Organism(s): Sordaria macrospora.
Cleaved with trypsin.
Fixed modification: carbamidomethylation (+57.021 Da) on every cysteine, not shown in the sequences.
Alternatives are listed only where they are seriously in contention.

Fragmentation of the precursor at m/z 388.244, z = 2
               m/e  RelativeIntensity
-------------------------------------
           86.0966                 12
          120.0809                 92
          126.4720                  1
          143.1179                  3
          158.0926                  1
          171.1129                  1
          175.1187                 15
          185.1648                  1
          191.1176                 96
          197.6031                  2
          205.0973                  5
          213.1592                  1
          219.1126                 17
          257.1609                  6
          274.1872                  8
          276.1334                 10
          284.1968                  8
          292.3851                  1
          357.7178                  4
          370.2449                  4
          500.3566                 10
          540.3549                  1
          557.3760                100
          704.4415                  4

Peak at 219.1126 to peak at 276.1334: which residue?
The match is glycine (G): gap 57.0208, residue mass 57.0215.

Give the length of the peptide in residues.
7 residues.

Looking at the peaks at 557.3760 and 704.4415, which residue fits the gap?
The gap equals 147.0655 and corresponds to phenylalanine (F), which has a residue mass of 147.0684.

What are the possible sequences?
1) AFGLLVR, 99%

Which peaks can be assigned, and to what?
* 86.0966 = imm(L/I)
* 120.0809 = imm(F)
* 143.1179 = int GL-CO
* 158.0926 = y1-NH3
* 171.1129 = int GL
* 175.1187 = y1
* 185.1648 = int LV-CO
* 191.1176 = a2
* 205.0973 = int FG
* 213.1592 = int LV
* 219.1126 = b2
* 257.1609 = y2-NH3
* 274.1872 = y2
* 276.1334 = b3
* 284.1968 = int GLL
* 370.2449 = y3-NH3
* 500.3566 = y4
* 540.3549 = y5-NH3
* 557.3760 = y5
* 704.4415 = y6

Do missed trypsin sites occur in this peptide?
No, none.

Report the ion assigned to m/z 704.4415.
The peak at m/z 704.4415 is y6: the last 6 residues (FGLLVR), charge 1+.

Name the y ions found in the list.
y1, y2, y4, y5 and y6.